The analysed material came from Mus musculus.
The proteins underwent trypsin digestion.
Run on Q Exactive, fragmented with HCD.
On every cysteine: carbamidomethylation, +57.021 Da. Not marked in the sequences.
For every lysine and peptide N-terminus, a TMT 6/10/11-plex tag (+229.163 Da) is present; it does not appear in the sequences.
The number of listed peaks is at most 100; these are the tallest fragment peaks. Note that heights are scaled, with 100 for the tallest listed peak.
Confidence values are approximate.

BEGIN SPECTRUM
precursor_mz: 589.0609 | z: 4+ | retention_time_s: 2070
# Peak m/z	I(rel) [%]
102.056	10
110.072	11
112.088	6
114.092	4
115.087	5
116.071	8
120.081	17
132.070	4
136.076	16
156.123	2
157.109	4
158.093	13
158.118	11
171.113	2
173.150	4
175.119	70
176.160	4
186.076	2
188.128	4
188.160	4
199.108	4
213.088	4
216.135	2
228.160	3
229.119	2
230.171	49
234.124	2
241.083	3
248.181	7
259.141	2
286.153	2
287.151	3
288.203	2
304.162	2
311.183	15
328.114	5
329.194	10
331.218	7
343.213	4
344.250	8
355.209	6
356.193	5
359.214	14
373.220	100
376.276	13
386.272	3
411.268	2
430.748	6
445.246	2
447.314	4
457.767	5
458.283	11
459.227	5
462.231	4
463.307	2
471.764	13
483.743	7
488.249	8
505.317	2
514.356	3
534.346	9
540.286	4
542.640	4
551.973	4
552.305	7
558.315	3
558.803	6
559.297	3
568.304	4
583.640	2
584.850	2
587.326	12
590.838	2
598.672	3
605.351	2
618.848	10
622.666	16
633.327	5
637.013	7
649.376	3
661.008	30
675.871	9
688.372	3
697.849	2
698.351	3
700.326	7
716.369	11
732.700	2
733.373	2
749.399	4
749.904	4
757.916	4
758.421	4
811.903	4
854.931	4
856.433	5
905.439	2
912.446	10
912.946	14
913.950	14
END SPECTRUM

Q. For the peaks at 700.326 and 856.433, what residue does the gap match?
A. gap=156.107; residue=arginine (R); residue mass=156.101

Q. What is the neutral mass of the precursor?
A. Mass (neutral) 2352.214 Da, computed as (m/z − 1.00728) × 4.

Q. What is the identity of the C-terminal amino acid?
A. Arginine (R)

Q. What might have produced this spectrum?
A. EVEEYKNFRPDDPTR [99%]

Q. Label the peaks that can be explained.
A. 175.119 (y1), 373.220 (y3), 488.249 (y4), 700.326 (y6), 856.433 (y7), 359.214 (b1), 458.283 (b2), 587.326 (b3), 716.369 (b4), 618.848 (b6(2+)), 675.871 (b7(2+)), 749.399 (b8(2+)), 551.973 (b9(3+)), 622.666 (b11(3+)), 661.008 (b12(3+)), 157.109 (y1-H2O), 158.093 (y1-NH3), 259.141 (y2-NH3), 355.209 (y3-H2O), 356.193 (y3-NH3), 698.351 (b4-H2O), 331.218 (a1), 688.372 (a4), 171.113 (internal-PT-CO), 199.108 (internal-PT), 213.088 (internal-PD), 229.119 (internal-VE), 328.114 (internal-PDD), 102.056 (imm(E)), 112.088 (imm(R-NH3)), 120.081 (imm(F)), 136.076 (imm(Y)), 230.171 (cleaved tag), 552.305 (b9(3+) M+1), 749.904 (b8(2+) M+1)

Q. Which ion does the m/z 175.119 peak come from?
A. Ion: y1. m/z: 175.119. Corresponds to the last residue (R), charge 1+.

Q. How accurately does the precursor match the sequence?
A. Using the theoretical m/z of 589.0602, one obtains an error of +1.2 ppm.

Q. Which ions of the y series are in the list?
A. y1, y3, y4, y6 and y7.

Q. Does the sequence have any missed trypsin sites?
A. Missed cleavage count: 1; located after K6.